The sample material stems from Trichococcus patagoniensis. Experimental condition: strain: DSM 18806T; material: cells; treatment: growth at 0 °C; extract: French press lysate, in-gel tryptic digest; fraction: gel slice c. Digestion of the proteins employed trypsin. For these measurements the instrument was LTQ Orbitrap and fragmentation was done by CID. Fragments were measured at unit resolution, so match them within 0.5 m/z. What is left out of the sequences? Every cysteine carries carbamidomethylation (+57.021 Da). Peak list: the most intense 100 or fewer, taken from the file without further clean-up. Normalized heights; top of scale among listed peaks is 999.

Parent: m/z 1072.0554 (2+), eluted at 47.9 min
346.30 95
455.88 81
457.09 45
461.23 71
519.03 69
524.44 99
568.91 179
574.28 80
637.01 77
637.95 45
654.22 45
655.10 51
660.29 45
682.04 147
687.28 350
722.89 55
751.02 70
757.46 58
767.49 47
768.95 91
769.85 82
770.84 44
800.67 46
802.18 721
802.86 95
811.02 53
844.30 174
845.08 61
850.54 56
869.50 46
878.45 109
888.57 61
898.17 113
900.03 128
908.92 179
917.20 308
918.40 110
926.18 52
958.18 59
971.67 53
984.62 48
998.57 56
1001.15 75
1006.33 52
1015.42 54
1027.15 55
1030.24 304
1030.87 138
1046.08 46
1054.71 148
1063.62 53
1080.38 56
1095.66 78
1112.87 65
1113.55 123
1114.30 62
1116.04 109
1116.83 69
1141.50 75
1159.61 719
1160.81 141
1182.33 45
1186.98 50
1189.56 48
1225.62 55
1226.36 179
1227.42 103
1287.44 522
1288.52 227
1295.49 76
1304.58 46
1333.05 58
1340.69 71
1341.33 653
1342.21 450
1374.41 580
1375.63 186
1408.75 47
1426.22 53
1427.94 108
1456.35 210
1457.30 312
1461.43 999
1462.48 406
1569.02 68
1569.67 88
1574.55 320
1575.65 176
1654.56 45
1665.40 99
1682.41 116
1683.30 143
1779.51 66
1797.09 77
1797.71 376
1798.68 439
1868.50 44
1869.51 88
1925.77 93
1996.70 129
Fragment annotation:
455.88  b3
568.91  b4
574.28  y6
654.22  a5
682.04  b5
687.28  y7
751.02  b6-H2O
768.95  b6
802.18  y8
844.30  y16²⁺
900.03  y9-NH3 or y17-H2O²⁺
908.92  y17²⁺
917.20  y9
918.40  y9 13C
1030.24  y10
1159.61  y11
1160.81  y11 13C
1226.36  b10
1227.42  b10 13C
1287.44  y12
1288.52  y12 13C
1341.33  b11
1342.21  b11 13C
1374.41  y13
1456.35  b12
1461.43  y14
1462.48  y14 13C
1569.67  b13
1574.55  y15
1575.65  y15 13C
1654.56  a14
1682.41  b14
1683.30  b14 13C
1779.51  b15-H2O
1797.71  b15
1798.68  b15 13C
1868.50  b16
1925.77  b17
1996.70  b18
Proposed peptide: YYELLSSKELDDILDAGAK
Probability correct: 99%
Alternative assignments: n/a
Modifications: none
Elemental formula: C96H151N21O34
Mass error: +10.7 ppm
Share of listed intensity explained: 69%
Cleavages seen: 17 of 18
Source protein: Tryptophan--tRNA ligase (trpS, A0A2T5IQZ5)
Location: 291-309
Species: Trichococcus patagoniensis
Order not shown by the fragments: none